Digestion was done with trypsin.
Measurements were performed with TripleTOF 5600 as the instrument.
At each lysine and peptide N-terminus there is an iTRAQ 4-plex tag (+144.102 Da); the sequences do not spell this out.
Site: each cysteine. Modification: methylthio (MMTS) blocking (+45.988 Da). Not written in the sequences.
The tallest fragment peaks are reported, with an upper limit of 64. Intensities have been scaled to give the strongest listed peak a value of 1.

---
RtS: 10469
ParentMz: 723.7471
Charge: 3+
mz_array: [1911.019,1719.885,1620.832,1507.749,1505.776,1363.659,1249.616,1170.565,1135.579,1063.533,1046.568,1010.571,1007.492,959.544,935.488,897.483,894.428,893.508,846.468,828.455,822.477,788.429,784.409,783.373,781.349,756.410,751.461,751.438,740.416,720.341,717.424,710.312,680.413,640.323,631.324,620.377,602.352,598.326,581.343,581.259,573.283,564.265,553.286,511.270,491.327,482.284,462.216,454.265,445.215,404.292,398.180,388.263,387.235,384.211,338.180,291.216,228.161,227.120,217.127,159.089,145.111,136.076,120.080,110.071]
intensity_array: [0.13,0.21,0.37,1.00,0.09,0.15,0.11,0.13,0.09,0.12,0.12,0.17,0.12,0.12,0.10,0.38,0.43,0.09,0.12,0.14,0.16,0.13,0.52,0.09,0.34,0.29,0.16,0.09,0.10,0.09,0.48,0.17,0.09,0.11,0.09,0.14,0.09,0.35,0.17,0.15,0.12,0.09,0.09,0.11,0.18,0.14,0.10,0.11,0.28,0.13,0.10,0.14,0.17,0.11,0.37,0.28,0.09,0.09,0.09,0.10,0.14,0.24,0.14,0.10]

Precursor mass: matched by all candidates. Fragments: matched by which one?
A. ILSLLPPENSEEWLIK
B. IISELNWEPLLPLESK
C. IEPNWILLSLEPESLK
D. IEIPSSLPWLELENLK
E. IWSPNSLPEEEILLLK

Result: C, IEPNWILLSLEPESLK. b and y ions with a match: 2 for A, 3 for B, 13 for C, 3 for D and 2 for E.

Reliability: confident, 99%
Annotated peaks: 159.089 (immonium W); 291.216 (y1); 387.235 (b2); 398.180 (internal PNW); 404.292 (y2); 491.327 (y3); 598.326 (b4); 602.352 (y4-H2O); 620.377 (y4); 717.424 (y5); 756.410 (a5); 784.409 (b5); 828.455 (y6-H2O); 846.468 (y6); 897.483 (b6); 959.544 (y7); 1010.571 (b7); 1046.568 (y8)
Another precursor seems to contribute: NADQFGKETLDLVYLLAEQDYR, 4+, precursor 723.12. Ions: 338.180 (y2); 445.215 (b3); 581.259 (y4); 720.341 (b5); 894.428 (y7); 1170.565 (y9); 1507.749 (b11); 1620.832 (b12)